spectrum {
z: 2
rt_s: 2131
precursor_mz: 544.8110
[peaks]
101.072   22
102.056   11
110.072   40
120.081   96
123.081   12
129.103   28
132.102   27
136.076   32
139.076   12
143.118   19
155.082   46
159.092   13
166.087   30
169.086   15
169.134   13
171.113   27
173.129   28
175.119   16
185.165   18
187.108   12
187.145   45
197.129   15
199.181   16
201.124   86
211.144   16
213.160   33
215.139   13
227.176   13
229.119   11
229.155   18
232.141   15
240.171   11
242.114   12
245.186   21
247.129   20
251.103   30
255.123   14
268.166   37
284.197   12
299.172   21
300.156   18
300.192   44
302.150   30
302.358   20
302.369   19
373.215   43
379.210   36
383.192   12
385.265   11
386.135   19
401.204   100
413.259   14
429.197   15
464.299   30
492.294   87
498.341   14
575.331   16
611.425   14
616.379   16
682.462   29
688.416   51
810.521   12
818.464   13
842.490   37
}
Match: LGAHIPVPGLD (0.99)
Mods: none
Calculated mass: 1087.6026 Da
Precursor error: +4.5 ppm
Intensity explained: 30%
Bond coverage: 5 of 10
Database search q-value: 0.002
From protein: Protein translocase subunit SecY (secY, A0A2S6FBB3)
Residues: 36-46
Organism: Legionella pneumophila
Neutral mass: 1087.607 Da
Specificity: one end was not made by the enzyme
Order not fixed by the main ion series: L1-G2, A3-H4, P6-V7, P8-G9, L10-D11
Fragment assignments: 401.204 [y4]; 492.294 [b5]; 688.416 [b7]; 110.072 [imm H]; 268.166 [internal-PGL]; 842.490 [b9]; 379.210 [b4]; 464.299 [a5]; 171.113 [b2]; 247.129 [y2]; 143.118 [a2]; 383.192 [y4-H2O]; 229.119 [y2-H2O]

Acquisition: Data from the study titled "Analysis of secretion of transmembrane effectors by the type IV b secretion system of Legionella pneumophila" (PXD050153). The sample was taken from Legionella pneumophila. Proteins were proteolysed with trypsin. For these measurements the instrument was Q Exactive and fragmentation was done by HCD.